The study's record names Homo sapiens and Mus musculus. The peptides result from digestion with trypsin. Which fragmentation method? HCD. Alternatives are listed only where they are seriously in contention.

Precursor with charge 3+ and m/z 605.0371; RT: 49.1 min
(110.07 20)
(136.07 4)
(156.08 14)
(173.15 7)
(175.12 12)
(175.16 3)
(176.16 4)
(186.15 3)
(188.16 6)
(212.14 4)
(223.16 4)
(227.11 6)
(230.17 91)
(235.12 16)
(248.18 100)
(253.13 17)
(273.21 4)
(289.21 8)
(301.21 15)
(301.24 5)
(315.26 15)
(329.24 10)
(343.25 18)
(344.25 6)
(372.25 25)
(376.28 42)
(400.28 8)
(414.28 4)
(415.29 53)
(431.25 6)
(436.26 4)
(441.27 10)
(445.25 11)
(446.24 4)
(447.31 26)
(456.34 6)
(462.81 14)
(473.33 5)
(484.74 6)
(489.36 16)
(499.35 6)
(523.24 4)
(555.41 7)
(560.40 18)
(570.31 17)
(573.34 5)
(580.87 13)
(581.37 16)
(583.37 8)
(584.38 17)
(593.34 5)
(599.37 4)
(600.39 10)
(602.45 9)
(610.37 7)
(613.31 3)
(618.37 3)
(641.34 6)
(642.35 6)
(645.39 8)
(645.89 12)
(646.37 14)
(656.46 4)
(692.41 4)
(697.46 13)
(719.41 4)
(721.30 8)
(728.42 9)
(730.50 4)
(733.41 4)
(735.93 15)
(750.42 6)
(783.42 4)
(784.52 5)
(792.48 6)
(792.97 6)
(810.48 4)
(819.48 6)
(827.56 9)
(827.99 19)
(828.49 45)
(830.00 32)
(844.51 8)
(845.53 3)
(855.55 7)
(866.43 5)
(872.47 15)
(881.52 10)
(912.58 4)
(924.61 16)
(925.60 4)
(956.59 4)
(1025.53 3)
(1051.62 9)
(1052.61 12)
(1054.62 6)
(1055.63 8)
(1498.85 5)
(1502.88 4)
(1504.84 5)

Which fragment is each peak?
230.17: whole tag, 376.28: y1, 343.25: b1, 584.38: y8++, 489.36: y2, 924.61: y6, 735.93: y11++, 872.47: b6-NH3, 315.26: a1, 462.81: y6++, 646.37: b4, 445.25: b6++, 602.45: y3, 827.56: y5, 719.41: b11++, 730.50: y4, 414.28: y5++, 692.41: y10++, 599.37: prec-NH3+++, 618.37: a4

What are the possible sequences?
1) [TMT6plex]-ISSESRPPQILK[TMT6plex], firm

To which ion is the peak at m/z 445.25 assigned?
m/z 445.25 is assigned as b6++, that is, the first 6 residues (ISSESR), charge 2+.